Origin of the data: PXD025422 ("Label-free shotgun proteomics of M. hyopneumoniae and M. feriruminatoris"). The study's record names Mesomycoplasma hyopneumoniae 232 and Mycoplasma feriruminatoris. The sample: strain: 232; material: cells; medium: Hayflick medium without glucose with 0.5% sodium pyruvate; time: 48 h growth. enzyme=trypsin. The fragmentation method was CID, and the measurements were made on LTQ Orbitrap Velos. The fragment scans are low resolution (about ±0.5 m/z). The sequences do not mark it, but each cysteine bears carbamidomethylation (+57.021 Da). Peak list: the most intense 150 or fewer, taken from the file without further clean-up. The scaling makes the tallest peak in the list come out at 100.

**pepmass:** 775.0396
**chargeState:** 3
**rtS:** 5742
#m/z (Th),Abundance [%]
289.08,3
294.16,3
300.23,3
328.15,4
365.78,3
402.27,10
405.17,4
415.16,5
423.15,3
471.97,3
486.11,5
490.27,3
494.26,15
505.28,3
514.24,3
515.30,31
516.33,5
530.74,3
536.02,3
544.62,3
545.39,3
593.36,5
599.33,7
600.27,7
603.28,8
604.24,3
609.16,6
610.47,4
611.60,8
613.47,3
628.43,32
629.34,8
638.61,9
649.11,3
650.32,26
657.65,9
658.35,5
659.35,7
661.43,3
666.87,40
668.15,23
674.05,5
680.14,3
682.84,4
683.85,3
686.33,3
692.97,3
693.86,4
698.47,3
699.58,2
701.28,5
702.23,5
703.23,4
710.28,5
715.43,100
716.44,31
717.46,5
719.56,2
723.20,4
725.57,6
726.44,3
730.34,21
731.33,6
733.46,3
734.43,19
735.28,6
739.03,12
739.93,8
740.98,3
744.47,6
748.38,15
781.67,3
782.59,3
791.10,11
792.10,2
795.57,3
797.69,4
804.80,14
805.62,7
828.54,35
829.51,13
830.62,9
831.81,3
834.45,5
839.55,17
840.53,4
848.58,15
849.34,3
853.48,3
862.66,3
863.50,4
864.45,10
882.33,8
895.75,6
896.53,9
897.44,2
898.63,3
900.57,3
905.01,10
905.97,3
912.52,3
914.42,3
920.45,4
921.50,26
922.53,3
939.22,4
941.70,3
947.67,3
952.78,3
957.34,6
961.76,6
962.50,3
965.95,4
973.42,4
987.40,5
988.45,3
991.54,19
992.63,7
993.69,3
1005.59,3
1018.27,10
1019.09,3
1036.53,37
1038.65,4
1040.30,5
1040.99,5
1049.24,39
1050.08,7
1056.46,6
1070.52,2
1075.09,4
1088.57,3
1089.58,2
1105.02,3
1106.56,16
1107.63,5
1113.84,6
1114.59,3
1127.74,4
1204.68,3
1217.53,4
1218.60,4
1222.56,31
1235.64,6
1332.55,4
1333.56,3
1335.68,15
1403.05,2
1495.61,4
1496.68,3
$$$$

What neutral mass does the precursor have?
Multiplying (m/z − 1.00728) by 3 gives a neutral mass of 2322.097 Da.

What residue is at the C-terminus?
Arginine, symbol R.

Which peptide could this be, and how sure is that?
{"PESERMPCTEDYLSLILNR": "secure"}

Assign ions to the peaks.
[(289.08, "y2"), (402.27, "y3"), (494.26, "b8²⁺"), (515.30, "y4"), (516.33, "y4 isotope"), (599.33, "b5"), (628.43, "y5"), (629.34, "y5 isotope"), (657.65, "b11-H2O²⁺"), (666.87, "b11²⁺"), (715.43, "y6"), (716.44, "y6 isotope"), (730.34, "b6"), (731.33, "b6 isotope"), (748.38, "b12²⁺"), (804.80, "b13²⁺"), (828.54, "y7"), (829.51, "y7 isotope"), (839.55, "b14-H2O²⁺"), (848.58, "b14²⁺"), (905.01, "b15²⁺"), (987.40, "b8"), (988.45, "b8 isotope"), (991.54, "y8"), (992.63, "y8 isotope"), (1018.27, "b17²⁺"), (1049.24, "y17²⁺"), (1106.56, "y9"), (1107.63, "y9 isotope"), (1217.53, "b10"), (1235.64, "y10"), (1332.55, "b11"), (1333.56, "b11 isotope"), (1495.61, "b12")]

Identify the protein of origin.
Albumin (ALB, P02769, Bos taurus), residues 464 to 482.

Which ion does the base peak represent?
The identity of the m/z 715.43 peak is y6: the last 6 residues (SLILNR), charge 1+.

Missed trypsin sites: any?
After R5; 1 in total.